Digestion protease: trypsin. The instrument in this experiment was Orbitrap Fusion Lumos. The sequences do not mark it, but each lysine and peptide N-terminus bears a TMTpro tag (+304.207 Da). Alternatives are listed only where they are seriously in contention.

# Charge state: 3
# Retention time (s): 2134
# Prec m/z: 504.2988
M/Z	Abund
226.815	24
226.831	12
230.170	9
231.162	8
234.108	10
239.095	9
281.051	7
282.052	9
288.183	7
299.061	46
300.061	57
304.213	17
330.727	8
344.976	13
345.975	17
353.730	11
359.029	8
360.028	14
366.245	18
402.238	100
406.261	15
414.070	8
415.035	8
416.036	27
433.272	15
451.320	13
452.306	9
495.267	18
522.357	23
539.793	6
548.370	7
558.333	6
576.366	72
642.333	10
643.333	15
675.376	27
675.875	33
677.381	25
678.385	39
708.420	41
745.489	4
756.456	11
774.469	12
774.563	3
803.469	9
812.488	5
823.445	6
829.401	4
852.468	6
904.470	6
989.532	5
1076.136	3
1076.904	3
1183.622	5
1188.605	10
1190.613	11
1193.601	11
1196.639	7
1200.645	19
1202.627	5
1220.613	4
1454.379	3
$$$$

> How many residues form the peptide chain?
A total of 8 residues.

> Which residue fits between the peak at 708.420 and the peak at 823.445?
Observed difference: 115.025. Matching residue: asparagine (N) with deamidation. Residue mass: 115.027.

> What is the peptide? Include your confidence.
RNIN[Deamidated]ADAK
Chance of being right: 0.99

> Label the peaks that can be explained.
mz,ion
402.24,b4 2+
708.42,y4
522.36,y2
495.27,b6 2+
451.32,y1
803.47,b4
231.16,b1 2+
288.18,b2 2+
558.33,b2-NH3
823.45,y5
989.53,b6

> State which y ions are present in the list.
y1, y2, y4 and y5.

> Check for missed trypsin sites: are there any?
n = 1; after R1.